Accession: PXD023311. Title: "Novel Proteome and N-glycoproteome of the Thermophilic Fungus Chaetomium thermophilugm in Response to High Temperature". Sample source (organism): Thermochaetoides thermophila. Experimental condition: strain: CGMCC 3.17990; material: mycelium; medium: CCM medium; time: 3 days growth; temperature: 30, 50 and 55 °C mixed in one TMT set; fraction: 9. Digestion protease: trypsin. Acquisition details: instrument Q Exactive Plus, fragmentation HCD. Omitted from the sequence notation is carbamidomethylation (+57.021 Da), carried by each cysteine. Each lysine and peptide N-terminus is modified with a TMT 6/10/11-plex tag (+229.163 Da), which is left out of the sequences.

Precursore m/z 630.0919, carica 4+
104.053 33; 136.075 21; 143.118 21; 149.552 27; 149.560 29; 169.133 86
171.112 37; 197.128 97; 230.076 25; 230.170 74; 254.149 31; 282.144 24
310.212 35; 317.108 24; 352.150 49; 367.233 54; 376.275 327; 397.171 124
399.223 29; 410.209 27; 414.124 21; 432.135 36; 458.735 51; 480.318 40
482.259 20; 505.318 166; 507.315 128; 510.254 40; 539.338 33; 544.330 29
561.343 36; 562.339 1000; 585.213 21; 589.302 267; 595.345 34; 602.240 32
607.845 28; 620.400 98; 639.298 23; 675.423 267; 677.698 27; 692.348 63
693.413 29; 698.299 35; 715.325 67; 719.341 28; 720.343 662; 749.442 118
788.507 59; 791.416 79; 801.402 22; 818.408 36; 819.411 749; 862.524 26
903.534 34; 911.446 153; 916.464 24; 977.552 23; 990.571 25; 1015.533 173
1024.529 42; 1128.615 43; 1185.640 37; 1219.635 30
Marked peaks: 376.275 = y1 +K | 505.318 = y2 +E | 562.339 = y3 +G | 675.423 = y4 +L | 788.507 = y5 +L | 903.534 = y6 +D | 990.571 = y7 +S | 1219.635 = y9 +DN | 589.302 = b3 +ETE | 720.343 = b4 +M | 819.411 = b5 +V | 916.464 = b6 +P | 1015.533 = b7 +V | 1128.615 = b8 +I | 1185.640 = b9 +G | 544.330 = y3-H2O | 801.402 = b5-H2O | 692.348 = a4 | 791.416 = a5 | 143.118 = int IG-CO | 169.133 = int VP-CO | 171.112 = int IG | 197.128 = int VP | 230.076 = int DN | 310.212 = int PVI | 317.108 = int DNS | 367.233 = int PVIG | 399.223 = int IGID | 432.135 = int DNSD | 480.318 = int PVIGI | 595.345 = int PVIGID | 104.053 = immonium M | 230.170 = intact tag
ID: ETEMVPVIGIDNSDLLGEK (0.99)
Elemental formula: C104[13C]8H187N23[15N]2O37S; Error: -2.6 ppm; Bonds covered: 15 of 18; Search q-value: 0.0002; Precursor neutral mass: 2516.338 Da